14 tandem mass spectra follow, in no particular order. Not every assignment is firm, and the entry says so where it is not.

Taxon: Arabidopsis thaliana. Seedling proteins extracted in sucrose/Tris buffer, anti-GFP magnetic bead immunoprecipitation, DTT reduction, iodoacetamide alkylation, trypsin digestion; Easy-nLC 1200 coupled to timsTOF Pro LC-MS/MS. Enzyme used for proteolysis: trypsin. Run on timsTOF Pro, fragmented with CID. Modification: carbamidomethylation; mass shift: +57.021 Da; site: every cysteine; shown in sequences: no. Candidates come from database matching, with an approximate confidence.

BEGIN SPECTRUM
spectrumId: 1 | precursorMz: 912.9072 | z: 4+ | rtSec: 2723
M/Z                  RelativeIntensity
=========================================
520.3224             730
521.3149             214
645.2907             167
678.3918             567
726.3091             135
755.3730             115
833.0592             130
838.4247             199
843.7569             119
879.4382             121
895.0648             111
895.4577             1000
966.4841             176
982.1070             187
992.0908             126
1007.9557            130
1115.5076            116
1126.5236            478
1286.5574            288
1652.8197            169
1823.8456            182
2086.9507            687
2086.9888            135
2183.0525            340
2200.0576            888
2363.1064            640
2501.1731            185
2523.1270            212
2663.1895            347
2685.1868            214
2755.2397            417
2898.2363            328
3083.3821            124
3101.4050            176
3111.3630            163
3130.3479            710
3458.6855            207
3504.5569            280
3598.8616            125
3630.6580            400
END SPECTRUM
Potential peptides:
#1 QKGTEYPGTGEYNKVFDDGIYCCAGCGTPLYK	0.90
Formula: C159H234N40O53S3
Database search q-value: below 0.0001
Annotated peaks: 520.32 y4; 678.39 y6; 838.42 y7; 895.06 b23 3+; 895.46 y8; 966.48 y9; 1126.52 y10; 1286.56 y11; 1652.82 b15; 2086.95 b19; 2183.05 b20-NH3; 2200.06 b20; 2363.11 b21; 2501.17 y21; 2523.13 b22; 3111.36 b28-H2O

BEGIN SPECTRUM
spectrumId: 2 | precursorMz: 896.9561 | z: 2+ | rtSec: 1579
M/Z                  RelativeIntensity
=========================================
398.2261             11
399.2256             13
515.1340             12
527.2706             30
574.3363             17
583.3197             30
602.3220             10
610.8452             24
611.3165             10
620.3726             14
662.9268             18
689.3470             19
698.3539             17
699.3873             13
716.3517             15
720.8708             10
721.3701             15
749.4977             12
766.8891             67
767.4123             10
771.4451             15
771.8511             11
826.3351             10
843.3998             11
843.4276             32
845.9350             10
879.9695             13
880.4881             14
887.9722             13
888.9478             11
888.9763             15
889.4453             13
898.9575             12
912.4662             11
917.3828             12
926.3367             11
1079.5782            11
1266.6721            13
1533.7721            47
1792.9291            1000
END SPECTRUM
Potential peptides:
#1 IFHETSQSDKALFNR	0.90
Formula: C79H121N23O25
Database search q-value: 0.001
Annotated peaks: 398.23 b3; 527.27 b4; 583.32 y10 2+; 689.35 y12-H2O 2+; 698.35 y12 2+; 766.89 y13 2+; 887.97 parent-H2O 2+; 1266.67 y11; 1792.93 parent

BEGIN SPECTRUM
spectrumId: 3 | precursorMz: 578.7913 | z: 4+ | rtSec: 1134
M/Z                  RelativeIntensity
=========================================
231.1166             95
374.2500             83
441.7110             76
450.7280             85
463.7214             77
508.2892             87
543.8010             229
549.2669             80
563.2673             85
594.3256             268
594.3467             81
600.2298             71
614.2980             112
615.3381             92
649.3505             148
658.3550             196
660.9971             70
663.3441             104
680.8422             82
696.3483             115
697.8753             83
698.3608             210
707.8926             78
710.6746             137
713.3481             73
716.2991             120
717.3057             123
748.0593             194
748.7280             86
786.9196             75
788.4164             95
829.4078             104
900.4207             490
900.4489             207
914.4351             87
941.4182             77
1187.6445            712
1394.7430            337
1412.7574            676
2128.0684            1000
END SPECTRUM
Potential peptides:
#1 ALSQRNDDPQTASRPWDKAR	0.90
Formula: C96H154N34O33
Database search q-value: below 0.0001
Annotated peaks: 374.25 y3; 441.71 b8-H2O 2+; 508.29 y8 2+; 543.80 y9 2+; 563.27 b10 2+; 594.33 y10 2+; 649.35 y11-H2O 2+; 658.36 y11 2+; 697.88 y12-H2O 2+; 698.36 y12-NH3 2+; 713.35 b19 3+; 900.42 b8; 1187.64 y10; 1394.74 y12-H2O; 1412.76 y12; 2128.07 y18

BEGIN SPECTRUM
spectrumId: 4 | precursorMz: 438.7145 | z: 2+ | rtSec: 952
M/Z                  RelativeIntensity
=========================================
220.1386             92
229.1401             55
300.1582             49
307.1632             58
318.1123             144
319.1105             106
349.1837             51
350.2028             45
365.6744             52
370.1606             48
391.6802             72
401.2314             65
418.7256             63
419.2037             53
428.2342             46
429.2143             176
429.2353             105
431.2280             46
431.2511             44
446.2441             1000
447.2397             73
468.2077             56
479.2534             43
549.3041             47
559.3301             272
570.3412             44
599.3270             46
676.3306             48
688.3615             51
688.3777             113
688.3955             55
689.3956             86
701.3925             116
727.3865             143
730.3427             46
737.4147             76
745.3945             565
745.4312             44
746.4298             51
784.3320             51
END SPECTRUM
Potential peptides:
#1 MGEIPSSR	0.99
Formula: C35H61N11O13S
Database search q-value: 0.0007
Annotated peaks: 300.16 int(GEI); 318.11 b3; 349.18 y3; 428.23 y4-H2O; 429.21 y4-NH3; 446.24 y4; 559.33 y5; 688.36 y6; 727.39 y7-H2O; 745.39 y7

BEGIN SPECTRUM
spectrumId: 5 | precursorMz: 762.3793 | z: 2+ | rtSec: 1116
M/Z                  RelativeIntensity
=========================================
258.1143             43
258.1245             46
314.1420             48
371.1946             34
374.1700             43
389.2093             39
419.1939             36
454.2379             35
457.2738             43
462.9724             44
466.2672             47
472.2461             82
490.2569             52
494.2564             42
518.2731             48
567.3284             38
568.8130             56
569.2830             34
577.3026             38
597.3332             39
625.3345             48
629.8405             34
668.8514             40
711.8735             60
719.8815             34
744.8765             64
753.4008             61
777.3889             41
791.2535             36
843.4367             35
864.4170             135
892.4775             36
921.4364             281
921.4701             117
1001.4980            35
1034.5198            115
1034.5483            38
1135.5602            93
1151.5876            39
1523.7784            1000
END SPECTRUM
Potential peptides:
#1 TSSLTLGSEEEKSR	0.90
Formula: C61H106N18O27
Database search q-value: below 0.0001
Annotated peaks: 258.11 b3-H2O; 371.19 b4-H2O; 389.21 b4; 472.25 b5-H2O; 490.26 b5; 711.87 y13 2+; 777.39 y6; 864.42 y7; 921.44 y8; 1034.52 y9; 1135.56 y10; 1523.78 parent

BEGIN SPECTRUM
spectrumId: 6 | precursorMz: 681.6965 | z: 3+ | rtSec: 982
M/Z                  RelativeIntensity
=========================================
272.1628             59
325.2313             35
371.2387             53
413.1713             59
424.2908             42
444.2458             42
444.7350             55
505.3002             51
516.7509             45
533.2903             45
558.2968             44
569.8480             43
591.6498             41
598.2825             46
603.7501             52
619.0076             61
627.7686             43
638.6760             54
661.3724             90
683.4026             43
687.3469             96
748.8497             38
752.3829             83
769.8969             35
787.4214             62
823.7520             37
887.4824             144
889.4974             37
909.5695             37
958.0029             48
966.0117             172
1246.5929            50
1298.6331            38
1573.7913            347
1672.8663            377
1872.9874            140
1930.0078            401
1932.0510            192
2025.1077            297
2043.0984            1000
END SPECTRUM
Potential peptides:
#1 IGTVVAQKETEPEKQETR	0.90
Formula: C86H147N25O32
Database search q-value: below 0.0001
Annotated peaks: 272.16 b3; 661.37 y5; 1246.59 y10; 1573.79 y13; 1672.87 y14; 1872.99 y16; 1930.01 y17; 2043.10 parent

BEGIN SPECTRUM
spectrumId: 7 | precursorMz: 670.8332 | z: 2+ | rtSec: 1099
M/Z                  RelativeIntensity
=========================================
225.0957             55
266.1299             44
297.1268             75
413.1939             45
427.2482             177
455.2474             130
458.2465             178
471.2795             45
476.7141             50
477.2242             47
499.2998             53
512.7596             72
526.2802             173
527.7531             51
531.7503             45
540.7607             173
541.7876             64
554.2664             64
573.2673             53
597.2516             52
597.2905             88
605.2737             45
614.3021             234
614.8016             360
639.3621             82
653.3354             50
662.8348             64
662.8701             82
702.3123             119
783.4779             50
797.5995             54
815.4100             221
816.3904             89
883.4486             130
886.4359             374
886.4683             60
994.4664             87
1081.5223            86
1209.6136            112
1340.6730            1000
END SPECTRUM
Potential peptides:
#1 IFGHALEDSHSK	0.70
#2 IFGHAIEDSHSK	0.30
The sequence fits with Ile and with Leu.
Annotated peaks (best match): 413.19 int(FGHA); 427.25 a4; 455.25 b4; 458.25 y4; 526.28 b5; 531.75 y10-H2O 2+; 540.76 y10 2+; 554.27 b10 2+; 573.27 y5; 614.30 y11 2+; 639.36 b6; 702.31 y6; 883.45 b8; 886.44 y8; 1340.67 parent

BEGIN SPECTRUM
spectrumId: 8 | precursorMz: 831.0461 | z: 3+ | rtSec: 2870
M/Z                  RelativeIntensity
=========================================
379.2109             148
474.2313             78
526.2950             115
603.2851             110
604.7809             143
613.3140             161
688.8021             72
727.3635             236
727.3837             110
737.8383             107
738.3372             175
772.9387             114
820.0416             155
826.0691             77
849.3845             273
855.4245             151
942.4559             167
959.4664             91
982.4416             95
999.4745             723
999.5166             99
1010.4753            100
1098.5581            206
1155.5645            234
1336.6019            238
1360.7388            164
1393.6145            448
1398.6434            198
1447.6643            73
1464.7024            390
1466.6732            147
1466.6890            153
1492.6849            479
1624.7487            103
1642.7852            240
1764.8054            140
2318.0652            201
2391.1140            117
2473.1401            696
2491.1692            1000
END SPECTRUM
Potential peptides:
#1 TADGKFNDPFNEGVGSQNSFFGR	0.90
Formula: C109H155N31O37
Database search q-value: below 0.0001
Annotated peaks: 379.21 y3; 603.29 b6-NH3; 613.31 y5; 688.80 b13-NH3 2+; 727.36 y6; 737.84 b14-H2O 2+; 738.34 b14-NH3 2+; 849.38 b8; 855.42 y7; 942.46 y8; 982.44 y9-NH3; 999.47 y9; 1098.56 y10; 1155.56 y11; 1336.60 b12; 1393.61 b13; 1398.64 y13; 1492.68 b14; 1624.75 y15-H2O; 1642.79 y15; 1764.81 b17; 2491.17 parent

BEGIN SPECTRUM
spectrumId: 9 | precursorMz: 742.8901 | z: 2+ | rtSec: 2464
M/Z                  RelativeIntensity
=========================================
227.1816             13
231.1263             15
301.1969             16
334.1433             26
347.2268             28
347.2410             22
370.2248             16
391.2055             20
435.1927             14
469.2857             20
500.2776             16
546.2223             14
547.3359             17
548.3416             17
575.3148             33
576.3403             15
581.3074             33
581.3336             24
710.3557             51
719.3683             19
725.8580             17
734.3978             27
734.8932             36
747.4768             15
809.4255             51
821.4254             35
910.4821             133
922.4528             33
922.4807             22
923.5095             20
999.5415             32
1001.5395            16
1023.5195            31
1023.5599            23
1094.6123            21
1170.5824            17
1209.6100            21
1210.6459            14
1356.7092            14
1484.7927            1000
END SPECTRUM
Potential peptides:
#1 KFDALTVETFGTR	0.90
Formula: C67H105N17O21
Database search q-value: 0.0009
Annotated peaks: 391.21 b3; 575.31 b5; 581.31 y5; 710.36 y6; 734.40 parent-NH3 2+; 734.89 parent-NH3 2+ iso1; 809.43 y7; 910.48 y8; 1023.56 y9; 1094.61 y10; 1209.61 b11; 1356.71 y12; 1484.79 parent

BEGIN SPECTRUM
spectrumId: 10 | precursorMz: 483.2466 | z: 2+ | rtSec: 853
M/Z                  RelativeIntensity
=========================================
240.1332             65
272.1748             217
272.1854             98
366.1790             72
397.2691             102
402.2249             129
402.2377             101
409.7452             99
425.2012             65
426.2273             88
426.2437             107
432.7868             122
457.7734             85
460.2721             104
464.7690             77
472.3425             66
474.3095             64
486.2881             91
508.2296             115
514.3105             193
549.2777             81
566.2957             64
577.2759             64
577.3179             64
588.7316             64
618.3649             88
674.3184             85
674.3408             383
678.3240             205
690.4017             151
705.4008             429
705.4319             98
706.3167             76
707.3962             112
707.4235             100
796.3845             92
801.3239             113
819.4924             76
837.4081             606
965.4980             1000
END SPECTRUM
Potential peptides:
#1 KYCIEPR	0.95
Formula: C42H68N12O12S
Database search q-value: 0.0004
Annotated peaks: 272.17 y2; 674.32 y5; 837.41 y6

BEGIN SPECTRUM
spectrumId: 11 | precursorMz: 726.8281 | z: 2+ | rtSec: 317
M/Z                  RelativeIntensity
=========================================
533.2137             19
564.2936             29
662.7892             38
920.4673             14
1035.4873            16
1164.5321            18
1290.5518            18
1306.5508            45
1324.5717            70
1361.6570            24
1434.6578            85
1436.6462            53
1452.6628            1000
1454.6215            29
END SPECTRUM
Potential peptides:
#1 KCEDINECKEK	0.90
Formula: C57H97N17O23S2
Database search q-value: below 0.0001
Annotated peaks: 533.21 b4; 564.29 y4; 662.79 y10 2+; 920.47 y7; 1035.49 y8; 1164.53 y9; 1306.55 b10; 1324.57 y10; 1452.66 parent

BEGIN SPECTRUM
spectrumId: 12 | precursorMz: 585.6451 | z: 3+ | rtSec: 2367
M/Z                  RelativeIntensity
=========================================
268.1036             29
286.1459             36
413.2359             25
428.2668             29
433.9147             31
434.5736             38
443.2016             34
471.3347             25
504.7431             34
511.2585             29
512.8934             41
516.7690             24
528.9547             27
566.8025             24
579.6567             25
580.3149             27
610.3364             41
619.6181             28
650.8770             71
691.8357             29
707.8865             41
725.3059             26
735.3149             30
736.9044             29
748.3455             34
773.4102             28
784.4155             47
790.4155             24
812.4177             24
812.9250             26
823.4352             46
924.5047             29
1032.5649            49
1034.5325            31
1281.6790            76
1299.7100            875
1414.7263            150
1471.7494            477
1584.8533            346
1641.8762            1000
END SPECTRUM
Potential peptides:
#1 IGLGDPAVNKCCPLLK	0.90
Formula: C76H131N21O22S2
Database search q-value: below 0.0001
Annotated peaks: 516.77 y8 2+; 579.66 parent-H2O 3+; 691.84 b13 2+; 784.42 y14-NH3 2+; 790.42 y6; 812.42 y15-H2O 2+; 812.93 y15-NH3 2+; 1299.71 y11; 1414.73 y12; 1471.75 y13; 1584.85 y14; 1641.88 y15

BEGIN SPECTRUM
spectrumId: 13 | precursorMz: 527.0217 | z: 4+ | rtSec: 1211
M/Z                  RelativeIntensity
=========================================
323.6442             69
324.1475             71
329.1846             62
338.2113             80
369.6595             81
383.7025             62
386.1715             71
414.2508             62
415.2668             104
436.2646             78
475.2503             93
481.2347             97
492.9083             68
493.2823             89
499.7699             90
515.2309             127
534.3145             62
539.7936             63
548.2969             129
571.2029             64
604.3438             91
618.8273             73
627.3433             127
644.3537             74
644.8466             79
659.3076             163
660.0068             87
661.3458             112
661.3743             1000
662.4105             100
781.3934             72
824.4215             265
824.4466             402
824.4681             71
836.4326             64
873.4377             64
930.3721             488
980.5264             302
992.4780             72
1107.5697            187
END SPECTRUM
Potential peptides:
#1 KASKPTGPSGSPWYGSDRVK	0.90
Formula: C93H145N27O29
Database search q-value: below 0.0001
Annotated peaks: 415.27 b4; 499.77 b11 2+; 539.79 b12-NH3 2+; 548.30 b12 2+; 604.34 y5; 661.37 y6; 824.42 y7; 980.53 b11-H2O; 992.48 y8-H2O; 1107.57 y9

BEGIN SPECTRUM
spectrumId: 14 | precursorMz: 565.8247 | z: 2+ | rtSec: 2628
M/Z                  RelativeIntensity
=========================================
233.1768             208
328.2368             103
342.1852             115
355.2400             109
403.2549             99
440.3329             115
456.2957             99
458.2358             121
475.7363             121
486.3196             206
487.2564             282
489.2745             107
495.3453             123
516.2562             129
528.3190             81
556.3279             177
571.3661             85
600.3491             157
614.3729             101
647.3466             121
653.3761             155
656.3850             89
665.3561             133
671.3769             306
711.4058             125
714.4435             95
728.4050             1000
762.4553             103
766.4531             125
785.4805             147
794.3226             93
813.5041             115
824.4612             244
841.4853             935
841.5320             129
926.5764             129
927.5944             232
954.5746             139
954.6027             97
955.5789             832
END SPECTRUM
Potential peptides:
#1 GKSDVLAGIITG	0.90
Formula: C49H87N13O17
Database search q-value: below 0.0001
Annotated peaks: 355.24 int(LAGI); 403.25 y4; 487.26 b5; 528.32 b11 2+; 600.35 b6; 653.38 b7-H2O; 671.38 b7; 728.41 b8; 824.46 b9-NH3; 841.49 b9; 926.58 a10; 954.57 b10